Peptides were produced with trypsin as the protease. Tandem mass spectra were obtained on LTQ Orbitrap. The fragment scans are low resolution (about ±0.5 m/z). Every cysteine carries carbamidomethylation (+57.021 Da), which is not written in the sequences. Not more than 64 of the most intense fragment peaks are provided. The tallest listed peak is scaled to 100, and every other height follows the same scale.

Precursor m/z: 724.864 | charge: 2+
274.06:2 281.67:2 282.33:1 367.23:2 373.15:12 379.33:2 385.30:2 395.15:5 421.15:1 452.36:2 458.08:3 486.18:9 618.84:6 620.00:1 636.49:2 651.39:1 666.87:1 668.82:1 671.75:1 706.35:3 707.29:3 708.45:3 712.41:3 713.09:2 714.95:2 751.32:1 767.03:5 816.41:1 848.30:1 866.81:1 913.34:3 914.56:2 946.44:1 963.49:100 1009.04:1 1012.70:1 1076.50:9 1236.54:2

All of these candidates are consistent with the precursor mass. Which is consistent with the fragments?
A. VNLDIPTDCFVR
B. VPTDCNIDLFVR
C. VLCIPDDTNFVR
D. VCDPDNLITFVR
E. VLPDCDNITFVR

It is C, VLCIPDDTNFVR.

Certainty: secure, 99%
Marked peaks:
274.06 → y2
373.15 → b3
458.08 → a4
486.18 → b4
618.84 → y10 2+
963.49 → y8
1076.50 → y9
1236.54 → y10